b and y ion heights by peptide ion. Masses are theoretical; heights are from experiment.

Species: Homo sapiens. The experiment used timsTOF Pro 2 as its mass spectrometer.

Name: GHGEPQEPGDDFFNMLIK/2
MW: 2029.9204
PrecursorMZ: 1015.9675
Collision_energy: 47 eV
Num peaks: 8
373.281 419 y(3)
381.152 999 b(4)
504.321 501 y(4)
606.263 336 b(6)
618.364 366 y(5)
735.306 497 b(7)
1027.528 567 y(8)
1296.629 231 y(11)

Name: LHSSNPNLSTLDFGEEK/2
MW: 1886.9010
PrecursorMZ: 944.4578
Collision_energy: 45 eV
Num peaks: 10
251.150 520 b(2)
338.182 666 b(3)
462.219 999 y(4)
609.288 966 y(5)
724.315 763 y(6)
837.399 617 y(7)
863.437 796 b(8)
1025.479 942 y(9)
1138.563 552 y(10)
1349.658 999 y(12)

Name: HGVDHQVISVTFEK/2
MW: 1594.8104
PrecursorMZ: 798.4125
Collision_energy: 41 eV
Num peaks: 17
294.156 609 b(3)
409.183 439 b(4)
524.271 360 y(4)
546.242 634 b(5)
623.340 451 y(5)
674.300 999 b(6)
710.372 445 y(6)
773.369 615 b(7)
823.456 487 y(7)
886.453 451 b(8)
922.524 317 y(8)
973.485 426 b(9)
1050.583 432 y(9)
1072.553 158 b(10)
1173.601 305 b(11)
1187.642 652 y(10)
1458.759 238 y(13)

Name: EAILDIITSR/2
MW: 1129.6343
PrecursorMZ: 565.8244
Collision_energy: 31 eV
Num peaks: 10
314.171 268 b(3)
363.199 234 y(3)
476.283 563 y(4)
542.282 39 b(5)
589.367 464 y(5)
655.366 163 b(6)
704.394 717 y(6)
817.478 999 y(7)
930.562 307 y(8)
1001.599 90 y(9)

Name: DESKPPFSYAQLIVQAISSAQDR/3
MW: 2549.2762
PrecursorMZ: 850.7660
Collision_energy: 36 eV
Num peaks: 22
460.204 375 b(4)
489.242 432 y(4)
537.781 728 y(10)²⁺
557.257 375 b(5)
576.274 437 y(5)
625.788 640 b(11)²⁺
663.306 817 y(6)
682.330 661 b(12)²⁺
738.872 531 b(13)²⁺
776.390 718 y(7)
788.406 677 b(14)²⁺
801.378 728 b(7)
847.427 702 y(8)
852.436 125 b(15)²⁺
887.954 567 b(16)²⁺
975.485 999 y(9)
1051.473 468 b(9)
1074.554 224 y(10)
1122.510 130 b(10)
1187.638 94 y(11)
1363.653 52 b(12)
1575.805 302 b(14)

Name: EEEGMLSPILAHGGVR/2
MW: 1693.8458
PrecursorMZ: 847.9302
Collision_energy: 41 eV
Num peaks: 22
331.209 180 y(3)
388.135 110 b(3)
388.230 337 y(4)
445.157 334 b(4)
525.289 406 y(5)
576.197 323 b(5)
596.326 640 y(6)
689.281 137 b(6)
709.410 355 y(7)
776.313 299 b(7)
822.494 145 y(8)
873.366 137 b(8)
919.547 999 y(9)
986.450 125 b(9)
1006.579 862 y(10)
1099.534 88 b(10)
1119.663 299 y(11)
1170.571 87 b(11)
1250.704 87 y(12)
1307.630 117 b(12)
1307.725 127 y(13)
1436.768 111 y(14)

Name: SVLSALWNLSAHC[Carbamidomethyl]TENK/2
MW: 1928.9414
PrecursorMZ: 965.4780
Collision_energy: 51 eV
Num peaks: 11
390.198 434 y(3)
458.261 380 b(5)
651.277 131 y(5)
788.336 202 y(6)
859.373 595 y(7)
871.467 690 b(8)
946.405 999 y(8)
984.551 505 b(9)
1059.489 309 y(9)
1173.532 833 y(10)
1630.764 339 y(14)

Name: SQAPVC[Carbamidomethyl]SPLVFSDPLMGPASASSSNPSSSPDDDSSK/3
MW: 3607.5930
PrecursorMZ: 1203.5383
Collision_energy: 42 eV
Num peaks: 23
436.204 60 y(4)
483.256 708 b(5)
643.287 470 b(6)
666.258 701 y(6)
730.319 767 b(7)
763.310 728 y(7)
784.321 509 y(16)²⁺
850.342 715 y(8)
911.882 655 y(19)²⁺
937.375 397 y(9)
940.393 793 y(20)²⁺
940.456 523 b(9)
1005.913 589 y(21)²⁺
1039.524 589 b(10)
1110.982 933 y(23)²⁺
1121.459 337 y(11)
1168.495 761 y(24)²⁺
1186.593 543 b(11)
1212.011 999 y(25)²⁺
1235.502 324 y(12)
1285.545 350 y(26)²⁺
1409.566 265 y(14)
1496.598 648 y(15)

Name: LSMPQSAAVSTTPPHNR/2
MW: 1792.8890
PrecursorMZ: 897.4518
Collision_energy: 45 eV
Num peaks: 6
620.326 858 y(5)
721.374 939 y(6)
885.450 969 b(9)
909.454 999 y(8)
1008.522 515 y(9)
1079.559 838 y(10)

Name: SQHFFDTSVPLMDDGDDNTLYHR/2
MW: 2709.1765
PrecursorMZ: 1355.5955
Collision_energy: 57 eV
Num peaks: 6
312.178 889 y(2)
647.294 988 b(5)
863.368 867 b(7)
918.443 999 y(7)
950.400 252 b(8)
1049.469 285 b(9)